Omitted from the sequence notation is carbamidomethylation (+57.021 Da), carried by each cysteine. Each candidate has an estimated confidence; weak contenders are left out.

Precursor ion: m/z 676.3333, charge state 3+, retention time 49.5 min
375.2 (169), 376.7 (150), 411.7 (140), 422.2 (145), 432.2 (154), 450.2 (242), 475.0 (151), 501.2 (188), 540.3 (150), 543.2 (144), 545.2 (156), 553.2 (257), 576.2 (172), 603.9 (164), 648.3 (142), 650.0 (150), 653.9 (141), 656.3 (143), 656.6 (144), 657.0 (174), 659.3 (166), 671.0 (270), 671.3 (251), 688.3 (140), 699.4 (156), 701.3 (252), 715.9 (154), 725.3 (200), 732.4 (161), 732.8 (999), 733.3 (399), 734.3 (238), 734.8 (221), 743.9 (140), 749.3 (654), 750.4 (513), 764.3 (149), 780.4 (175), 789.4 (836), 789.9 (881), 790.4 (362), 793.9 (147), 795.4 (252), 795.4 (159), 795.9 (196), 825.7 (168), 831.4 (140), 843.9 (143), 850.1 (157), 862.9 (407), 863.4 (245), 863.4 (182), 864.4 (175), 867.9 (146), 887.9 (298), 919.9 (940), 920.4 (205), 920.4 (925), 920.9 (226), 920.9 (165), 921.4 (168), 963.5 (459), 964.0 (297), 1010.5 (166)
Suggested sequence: TSNFLGLHFFNPVQMM[Oxidation]K
Conf.: 50%
Other candidates: TSNFLGLHFFNPVQM[Oxidation]MK, 50%
Same sequence; the site is what is uncertain.
Precursor neutral mass: 2025.978 Da
Identified fragments for the first candidate: 553.2 (y(4)), 749.3 (y(6)), 863.4 (y(7)), 1010.5 (y(8)), 732.8 (y(12)^2), 789.9 (y(13)^2), 862.9 (y(14)^2), 919.9 (y(15)^2), 963.5 (y(16)^2), 450.2 (b(4)), 733.3 (b(7)), 688.3 (b(12)^2), 545.2 (b(5)-H2O), 422.2 (a(4)), 734.3 (b(7) iso1)

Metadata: The sample originates from Euglena gracilis. Conditions of this sample: strain: NIES-48; material: cells; treatment: aerobic; medium: nitrogen-free modified Cramer-Myers medium pH 3.5; extract: K-epsilon-GG ubiquitin remnant peptide enrichment; method: timsTOF HT, 60 min gradient, DDA. Protein cleavage by trypsin. Fragment masses are of low resolution, good to about 0.5 m/z.